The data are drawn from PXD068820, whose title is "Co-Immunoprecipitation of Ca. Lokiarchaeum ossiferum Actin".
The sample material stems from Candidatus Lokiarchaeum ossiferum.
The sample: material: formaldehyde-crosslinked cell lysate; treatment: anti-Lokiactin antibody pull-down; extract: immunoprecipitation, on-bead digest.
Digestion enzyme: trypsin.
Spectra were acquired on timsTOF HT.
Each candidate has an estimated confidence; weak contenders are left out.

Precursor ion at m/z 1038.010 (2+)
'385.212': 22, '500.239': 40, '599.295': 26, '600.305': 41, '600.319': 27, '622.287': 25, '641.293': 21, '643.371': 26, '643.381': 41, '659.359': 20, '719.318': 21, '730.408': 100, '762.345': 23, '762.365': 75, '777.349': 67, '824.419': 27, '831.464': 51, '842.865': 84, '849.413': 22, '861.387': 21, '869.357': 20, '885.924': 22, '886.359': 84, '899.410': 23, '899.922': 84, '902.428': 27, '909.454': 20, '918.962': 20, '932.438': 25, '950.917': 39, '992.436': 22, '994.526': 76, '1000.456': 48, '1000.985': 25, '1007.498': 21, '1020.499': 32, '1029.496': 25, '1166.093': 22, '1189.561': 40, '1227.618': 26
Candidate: GEVVDVYSTMYTSPTNLAK 99%
Modifications: none
Formula: C91H143N21O32S
Calculated mass: 2073.9929 Da
Share of listed intensity explained: 34%
Bond coverage: 8 of 18
Protein: beta-galactosidase (NEF87_002912, A0ABY6HW91)
Protein positions: 491-509
Species: Candidatus Lokiarchaeum
Neutral mass: 2074.005 Da
Matched peaks:
| m/z | ion |
|---|---|
| 643.381 | y6 |
| 730.408 | y7 |
| 831.464 | y8 |
| 994.526 | y9 |
| 385.212 | b4 |
| 500.239 | b5 |
| 762.365 | b7 |
| 849.413 | b8 |
| 1000.985 | y18-NH3²⁺ |
| 932.438 | b9-H2O |
| 1029.496 | precursor-NH3²⁺ |